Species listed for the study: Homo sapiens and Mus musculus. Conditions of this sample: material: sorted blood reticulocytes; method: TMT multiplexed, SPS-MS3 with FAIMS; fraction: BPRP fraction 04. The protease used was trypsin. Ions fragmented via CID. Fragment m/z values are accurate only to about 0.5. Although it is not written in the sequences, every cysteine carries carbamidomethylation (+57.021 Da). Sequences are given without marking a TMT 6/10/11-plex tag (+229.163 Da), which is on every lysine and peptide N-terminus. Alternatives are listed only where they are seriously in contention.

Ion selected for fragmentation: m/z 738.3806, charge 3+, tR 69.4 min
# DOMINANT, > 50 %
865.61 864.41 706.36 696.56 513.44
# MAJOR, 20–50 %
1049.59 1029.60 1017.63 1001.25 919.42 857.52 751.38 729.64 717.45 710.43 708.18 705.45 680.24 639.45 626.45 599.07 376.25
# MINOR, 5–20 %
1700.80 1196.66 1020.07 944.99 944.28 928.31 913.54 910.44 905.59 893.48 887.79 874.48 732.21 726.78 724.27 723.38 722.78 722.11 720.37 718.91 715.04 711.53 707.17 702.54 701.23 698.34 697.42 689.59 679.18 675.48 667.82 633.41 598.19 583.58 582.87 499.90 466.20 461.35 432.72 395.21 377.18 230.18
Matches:
1. SAYEALGQFCCALHK	near certain, 99%
Modifications: only the fixed ones; Chemical formula: C92[13C]8H155N23[15N]2O27S2; Intensity explained: 40%; Protein's organism: Mus musculus
Labelled peaks: y1 = 376.25; y1 isotope = 377.18; b7++ = 461.35; y2 = 513.44; y7++ = 582.87; b9++ = 599.07; y3 = 626.45; y9++ = 675.48; b10++ = 679.18; b4 = 680.24; y4 = 697.42; a5 or y10-NH3++ = 723.38; y10++ = 732.21; b5 = 751.38; y5 = 857.52; b6 = 864.41; b14-H2O++ = 910.44; y13++ = 913.54; b14++ = 919.42; y6 = 1017.63; b8 = 1049.59; b9 = 1196.66; b13 = 1700.80